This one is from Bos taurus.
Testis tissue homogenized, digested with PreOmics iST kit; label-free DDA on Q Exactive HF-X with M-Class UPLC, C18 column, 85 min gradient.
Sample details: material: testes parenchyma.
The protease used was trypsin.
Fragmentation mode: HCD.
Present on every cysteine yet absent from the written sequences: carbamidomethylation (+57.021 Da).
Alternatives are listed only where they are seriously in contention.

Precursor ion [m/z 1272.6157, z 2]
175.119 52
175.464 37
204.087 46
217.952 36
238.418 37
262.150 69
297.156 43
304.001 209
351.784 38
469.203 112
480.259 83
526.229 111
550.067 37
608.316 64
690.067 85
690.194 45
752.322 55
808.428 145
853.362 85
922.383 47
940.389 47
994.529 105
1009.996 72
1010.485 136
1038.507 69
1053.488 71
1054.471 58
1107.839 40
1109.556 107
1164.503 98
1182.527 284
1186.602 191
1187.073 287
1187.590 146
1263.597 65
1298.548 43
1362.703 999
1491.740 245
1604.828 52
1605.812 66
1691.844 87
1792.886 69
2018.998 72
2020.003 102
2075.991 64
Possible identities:
1. GDPAGAGPETSLEPGVDSVSLQAFSR (99%)
Mods: none | Monoisotopic mass: 2543.2140 Da | Error: +1.1 ppm | Explained intensity: 73% | Bond coverage: 15 of 25 | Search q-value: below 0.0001 | Residues whose order the peaks leave open: G1-D2, P3-A6, P8-E9, P14-V16, S18-V19, S20-L21, A23-F24
Labelled peaks: 1362.703 -> y13, 1182.527 -> b13, 1491.740 -> y14, 1186.602 -> y24^2, 808.428 -> y7, 469.203 -> b6, 526.229 -> b7, 1109.556 -> y10, 994.529 -> y9, 2020.003 -> y19+i, 1164.503 -> b13-H2O, 1691.844 -> y16, 853.362 -> b10, 480.259 -> y4, 2018.998 -> y19, 1009.996 -> y19^2, 1053.488 -> b12, 1038.507 -> y20^2, 262.150 -> y2, 1792.886 -> y17, 1263.597 -> precursor-H2O^2, 2075.991 -> y20, 608.316 -> y5, 752.322 -> b9, 1604.828 -> y15, 175.119 -> y1, 940.389 -> b11, 922.383 -> b11-H2O, 297.156 -> internal PAGA